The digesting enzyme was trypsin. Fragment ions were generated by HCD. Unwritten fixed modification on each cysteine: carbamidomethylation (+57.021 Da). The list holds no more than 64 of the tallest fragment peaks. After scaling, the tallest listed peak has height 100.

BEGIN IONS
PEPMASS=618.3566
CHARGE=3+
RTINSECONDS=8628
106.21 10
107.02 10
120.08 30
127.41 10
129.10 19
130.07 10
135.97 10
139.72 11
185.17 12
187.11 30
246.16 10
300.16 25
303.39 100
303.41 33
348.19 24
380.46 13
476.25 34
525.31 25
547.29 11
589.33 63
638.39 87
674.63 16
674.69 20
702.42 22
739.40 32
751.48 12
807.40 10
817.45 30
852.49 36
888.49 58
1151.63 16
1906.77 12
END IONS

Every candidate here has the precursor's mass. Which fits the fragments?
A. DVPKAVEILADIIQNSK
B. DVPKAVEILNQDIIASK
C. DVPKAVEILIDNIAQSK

A

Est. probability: 0.99
Fragment assignments: 348.19 (y3) | 476.25 (y4) | 589.33 (y5) | 702.42 (y6) | 817.45 (y7) | 888.49 (y8) | 739.40 (b7) | 852.49 (b8) | 1151.63 (b11) | 129.10 (y1-H2O) | 187.11 (a2) | 300.16 (internal AVE) | 525.31 (internal PKAVE) | 638.39 (internal PKAVEI)